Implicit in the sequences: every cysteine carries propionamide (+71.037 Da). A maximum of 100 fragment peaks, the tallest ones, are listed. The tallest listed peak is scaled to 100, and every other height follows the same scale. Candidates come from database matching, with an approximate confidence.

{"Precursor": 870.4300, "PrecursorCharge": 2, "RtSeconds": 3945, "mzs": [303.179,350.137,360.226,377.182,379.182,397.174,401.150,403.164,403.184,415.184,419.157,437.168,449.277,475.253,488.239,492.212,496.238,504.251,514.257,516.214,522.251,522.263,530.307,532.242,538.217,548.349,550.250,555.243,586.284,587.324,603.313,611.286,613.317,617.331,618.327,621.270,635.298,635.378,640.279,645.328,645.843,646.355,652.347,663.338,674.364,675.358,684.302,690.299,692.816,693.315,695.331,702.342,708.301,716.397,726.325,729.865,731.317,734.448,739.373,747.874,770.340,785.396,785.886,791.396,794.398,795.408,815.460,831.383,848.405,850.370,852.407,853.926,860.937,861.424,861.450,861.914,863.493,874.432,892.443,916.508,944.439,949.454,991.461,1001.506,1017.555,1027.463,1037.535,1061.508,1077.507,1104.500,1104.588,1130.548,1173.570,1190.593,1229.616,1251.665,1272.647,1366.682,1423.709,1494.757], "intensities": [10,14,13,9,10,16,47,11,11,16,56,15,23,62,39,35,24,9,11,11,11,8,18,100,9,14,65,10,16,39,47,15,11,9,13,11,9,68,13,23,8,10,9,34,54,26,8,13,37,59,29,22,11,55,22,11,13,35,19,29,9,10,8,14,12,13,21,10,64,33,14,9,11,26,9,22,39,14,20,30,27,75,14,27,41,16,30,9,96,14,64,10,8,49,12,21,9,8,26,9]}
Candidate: DFSSIIQTCSGNIQR
Match probability: 99%
Mods: only the fixed ones
Molecular formula: C72H118N22O26S
Calculated mass: 1738.8308 Da
Precursor mass error: +8.4 ppm
Intensity explained: 35%
Backbone bonds with an ion: 11 of 14
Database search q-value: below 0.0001
Protein's organism: Homo sapiens
Order taken from the database: D1-F2, N12-I13, Q14-R15
Fragment assignments: {"y(2)": 303.179, "y(4)": 530.307, "y(5)": 587.324, "y(6)": 674.364, "y(7)": 848.405, "y(8)": 949.454, "y(9)": 1077.507, "y(10)": 1190.593, "y(11)++": 652.347, "y(13)++": 739.373, "b(3)": 350.137, "b(4)": 437.168, "b(5)": 550.250, "b(6)": 663.338, "b(7)": 791.396, "b(8)": 892.443, "y(7)-NH3": 831.383, "y(10)-NH3": 1173.570, "b(4)-H2O": 419.157, "b(5)-H2O": 532.242, "b(6)-H2O": 645.328, "b(8)-H2O": 874.432, "p-H2O++": 861.424, "p-NH3++": 861.914}

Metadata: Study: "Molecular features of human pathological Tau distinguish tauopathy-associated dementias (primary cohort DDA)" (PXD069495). The sample material stems from Homo sapiens. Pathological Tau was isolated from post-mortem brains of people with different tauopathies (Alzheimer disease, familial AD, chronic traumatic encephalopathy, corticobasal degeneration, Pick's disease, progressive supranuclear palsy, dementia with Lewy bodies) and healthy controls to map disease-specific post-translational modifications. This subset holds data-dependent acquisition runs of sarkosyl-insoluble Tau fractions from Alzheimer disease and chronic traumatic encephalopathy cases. Recorded for this sample: material: cerebral cortex; clinical group: chronic traumatic encephalopathy; extract: sarkosyl-insoluble fraction. Enzymatic digestion was performed using trypsin. The spectra were recorded on timsTOF Pro.